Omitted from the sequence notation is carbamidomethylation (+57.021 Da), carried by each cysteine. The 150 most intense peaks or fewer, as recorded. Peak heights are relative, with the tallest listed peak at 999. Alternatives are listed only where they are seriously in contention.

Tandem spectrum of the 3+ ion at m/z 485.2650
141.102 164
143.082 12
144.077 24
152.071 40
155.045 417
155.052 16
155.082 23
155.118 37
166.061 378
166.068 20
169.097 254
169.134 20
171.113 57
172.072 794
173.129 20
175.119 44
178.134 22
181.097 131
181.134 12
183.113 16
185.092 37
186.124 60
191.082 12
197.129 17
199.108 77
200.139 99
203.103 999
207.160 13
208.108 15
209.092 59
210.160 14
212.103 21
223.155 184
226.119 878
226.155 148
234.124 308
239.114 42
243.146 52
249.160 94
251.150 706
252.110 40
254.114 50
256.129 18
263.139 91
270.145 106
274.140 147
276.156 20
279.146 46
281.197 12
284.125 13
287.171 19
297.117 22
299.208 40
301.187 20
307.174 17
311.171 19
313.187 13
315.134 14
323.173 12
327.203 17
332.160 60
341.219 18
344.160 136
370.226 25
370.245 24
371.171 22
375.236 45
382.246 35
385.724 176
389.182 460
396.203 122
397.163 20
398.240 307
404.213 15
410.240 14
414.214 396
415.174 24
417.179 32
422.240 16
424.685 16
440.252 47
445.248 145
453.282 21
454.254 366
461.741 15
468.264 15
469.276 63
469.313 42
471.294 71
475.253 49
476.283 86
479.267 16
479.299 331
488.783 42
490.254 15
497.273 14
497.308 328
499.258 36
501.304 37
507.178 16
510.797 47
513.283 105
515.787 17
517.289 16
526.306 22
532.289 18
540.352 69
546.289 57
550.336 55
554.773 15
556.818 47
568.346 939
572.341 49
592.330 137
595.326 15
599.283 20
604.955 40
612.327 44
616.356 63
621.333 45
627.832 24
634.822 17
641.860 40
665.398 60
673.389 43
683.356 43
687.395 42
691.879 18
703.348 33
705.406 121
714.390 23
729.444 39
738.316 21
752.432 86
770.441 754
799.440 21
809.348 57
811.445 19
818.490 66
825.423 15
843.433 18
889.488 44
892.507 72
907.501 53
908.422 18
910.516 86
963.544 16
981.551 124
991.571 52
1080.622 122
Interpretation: GNVYIHPTAKVAPS (almost certain)
Modifications: none | Theoretical neutral mass: 1452.7725 Da | Precursor error: +0.5 ppm | Bond coverage: 10 of 13 | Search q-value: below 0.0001 | Species: Mus musculus | Precursor neutral mass: 1452.773 Da
Peak labels:
a2: 144.077
b2-NH3: 155.045
b2: 172.072
y2-H2O: 185.092
y2: 203.103
a3: 243.146
b3-NH3: 254.114
y3-H2O: 256.129
internal PTA: 270.145
y3: 274.140
internal AKV: 299.208
internal TAK: 301.187
internal AKVA: 370.245
y8++: 385.724
internal PTAK: 398.240
internal YIH: 414.214
b4-NH3: 417.179
y9-H2O++: 445.248
y9++: 454.254
precursor-H2O+++: 479.267
internal PTAKV: 497.308
y5: 501.304
y10++: 510.797
internal VYIH: 513.283
b10-H2O++: 532.289
internal PTAKVA: 568.346
y6: 572.341
y11++: 592.330
y12++: 641.860
y7: 673.389
y8-H2O: 752.432
y8: 770.441
y9-H2O: 889.488
y9: 907.501

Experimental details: The study identifies MHC class II peptides from Francisella tularensis presented by mouse bone marrow-derived dendritic cells infected with the LVS strain or its dsbA deletion mutant, with lipopolysaccharide-stimulated uninfected cells as controls. It also compares the proteomes of in vitro cultured LVS and LVS dsbA mutant bacteria by label-free quantitation. The workflow contained no protease digestion step. Mass spectrometer: Q Exactive.